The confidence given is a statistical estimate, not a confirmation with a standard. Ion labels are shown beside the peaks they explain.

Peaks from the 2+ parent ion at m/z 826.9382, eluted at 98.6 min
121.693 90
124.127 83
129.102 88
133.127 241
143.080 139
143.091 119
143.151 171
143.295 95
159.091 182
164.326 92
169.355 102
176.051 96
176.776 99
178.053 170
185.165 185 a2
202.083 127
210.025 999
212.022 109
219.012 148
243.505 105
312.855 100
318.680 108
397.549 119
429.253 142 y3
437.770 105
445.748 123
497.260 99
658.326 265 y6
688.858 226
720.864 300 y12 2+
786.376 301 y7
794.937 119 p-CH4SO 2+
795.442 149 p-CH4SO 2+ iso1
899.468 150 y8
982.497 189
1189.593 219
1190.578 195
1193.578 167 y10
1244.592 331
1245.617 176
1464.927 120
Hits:
- VIK(+4)DFM(ox)IQGGDFTR(+6)	good, 90%
Modifications: a SILAC label on K3, oxidation on M6 and a heavy SILAC label on R14; Molecular formula: C67[13C]6H111[2H]4N19O22S; Precursor mass error: -1.1 ppm; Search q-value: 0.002; From protein: Peptidyl-prolyl cis-trans isomerase B (PPIB, P23284); Residues: 96-109; Protein's organism: Homo sapiens; Precursor neutral mass: 1651.862 Da; Order taken from the database: V1-I2, K3-D4, F5-M6, G9-D11, F12-R14

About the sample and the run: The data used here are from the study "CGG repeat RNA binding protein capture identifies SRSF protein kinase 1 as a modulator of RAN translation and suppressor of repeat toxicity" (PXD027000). Species sampled: Homo sapiens. The study captures proteins bound to CGG repeat RNA inside cells to find regulators of repeat-associated non-AUG (RAN) translation in FXTAS. HEK293T cells were SILAC-labelled, with light cells expressing a PP7-tagged AUG-nLuc control RNA, medium cells a CGG100 repeat RNA and heavy cells a GGGGCC70 repeat RNA. Tagged RNAs were pulled down via FLAG-tagged PP7 coat protein under basal conditions or after thapsigargin-induced stress, in two independent experiments. Sample details: strain: HEK293T; material: cells; extract: FLAG pull-down of PP7-tagged RNA. The peptides come from proteins digested with trypsin. Acquisition: HCD on Orbitrap Fusion.